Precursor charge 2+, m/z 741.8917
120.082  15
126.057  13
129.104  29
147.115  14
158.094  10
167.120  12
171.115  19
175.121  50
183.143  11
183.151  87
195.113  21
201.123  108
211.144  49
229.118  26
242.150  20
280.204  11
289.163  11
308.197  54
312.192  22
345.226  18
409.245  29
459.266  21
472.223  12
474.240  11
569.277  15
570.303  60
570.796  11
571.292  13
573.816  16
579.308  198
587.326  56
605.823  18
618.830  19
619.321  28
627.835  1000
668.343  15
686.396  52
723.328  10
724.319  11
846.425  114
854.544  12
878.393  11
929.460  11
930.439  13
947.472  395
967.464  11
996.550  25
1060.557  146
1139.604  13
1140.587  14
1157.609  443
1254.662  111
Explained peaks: 158.094 -> y1-NH3, 167.120 -> internal-PP-CO, 171.115 -> internal-GL, 175.121 -> y1, 183.151 -> internal-IP-CO, 195.113 -> internal-PP, 201.123 -> a2, 211.144 -> internal-IP, 229.118 -> b2, 308.197 -> internal-IPP, 312.192 -> internal-PIT, 345.226 -> y3, 409.245 -> internal-PPIT, 459.266 -> y4, 472.223 -> internal-PITC[+57.0215], 474.240 -> y8²⁺, 569.277 -> internal-PPITC[+57.0215], 570.303 -> y5-NH3, 570.796 -> y10-NH3²⁺, 571.292 -> internal-PITC[+57.0215]V, 579.308 -> y10²⁺, 587.326 -> y5, 618.830 -> y11-H2O²⁺, 619.321 -> y11-NH3²⁺, 627.835 -> y11²⁺, 668.343 -> internal-PPITC[+57.0215]V, 686.396 -> y6, 846.425 -> y7, 929.460 -> y8-H2O, 930.439 -> y8-NH3, 947.472 -> y8, 1060.557 -> y9, 1139.604 -> y10-H2O, 1140.587 -> y10-NH3, 1157.609 -> y10, 1254.662 -> y11
Proposed peptide: DIPPITC[+57.0215]VQNGLR
Chance of being right: 0.99
Other contenders: none
Elemental formula: C63H107N19O20S
Calculated mass: 1481.7660 Da
Precursor error: +1.9 ppm
Cleavages seen: 10 of 12
Protein match: Collagen alpha-1(I) chain (COL1A1, P02452)
Residues: 34-46
Order not fixed by the main ion series: D1-I2, G11-L12

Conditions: Taxon: Homo sapiens. Sample details: clinical group: histologically normal; time: fetal; material: gut; extract: basic reversed-phase peptide fractionation; method: basic reversed-phase fractionation, LTQ Orbitrap Elite; fraction: 12. The peptide ions were fragmented by HCD.